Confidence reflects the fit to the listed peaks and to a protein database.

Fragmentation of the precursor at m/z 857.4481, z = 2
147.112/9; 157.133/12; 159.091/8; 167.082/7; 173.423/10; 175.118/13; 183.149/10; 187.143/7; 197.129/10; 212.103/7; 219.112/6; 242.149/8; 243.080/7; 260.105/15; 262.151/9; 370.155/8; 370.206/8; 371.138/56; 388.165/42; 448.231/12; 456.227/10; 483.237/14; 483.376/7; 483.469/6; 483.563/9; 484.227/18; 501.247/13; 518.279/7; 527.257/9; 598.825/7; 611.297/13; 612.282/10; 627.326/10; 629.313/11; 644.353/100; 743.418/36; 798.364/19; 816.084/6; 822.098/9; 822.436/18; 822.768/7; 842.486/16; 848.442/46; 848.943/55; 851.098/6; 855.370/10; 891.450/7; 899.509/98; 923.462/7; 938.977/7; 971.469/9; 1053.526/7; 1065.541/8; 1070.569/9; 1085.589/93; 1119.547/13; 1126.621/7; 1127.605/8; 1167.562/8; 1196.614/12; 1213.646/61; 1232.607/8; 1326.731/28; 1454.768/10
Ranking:
#1 QMQLQWGVVPVWSR (0.50)
#2 QMQIQWGVVPVWSR (0.50)
Fragment annotation, assuming the first: 159.091 is immonium W, 175.118 is y1, 197.129 is int VP, 242.149 is int QL, 243.080 is b2-NH3, 260.105 is b2, 262.151 is y2, 370.155 is b3-H2O, 370.206 is int QLQ, 371.138 is b3-NH3, 388.165 is b3, 448.231 is y3, 483.237 is b4-H2O, 484.227 is b4-NH3, 501.247 is b4, 611.297 is b5-H2O, 612.282 is b5-NH3, 627.326 is y5-NH3, 629.313 is b5, 644.353 is y5, 743.418 is y6, 798.364 is b6-NH3, 842.486 is y7, 848.442 is precursor-H2O++, 848.943 is precursor-NH3++, 855.370 is b7-NH3, 899.509 is y8, 971.469 is b8, 1053.526 is b9-NH3, 1085.589 is y9, 1196.614 is y10-NH3, 1213.646 is y10, 1326.731 is y11

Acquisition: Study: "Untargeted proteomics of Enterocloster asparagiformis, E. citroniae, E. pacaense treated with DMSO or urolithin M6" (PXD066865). Sample details: material: cell lysate; treatment: vehicle (DMSO); time: 4 h. Proteolysis: trypsin. Acquisition instrument: Orbitrap Fusion.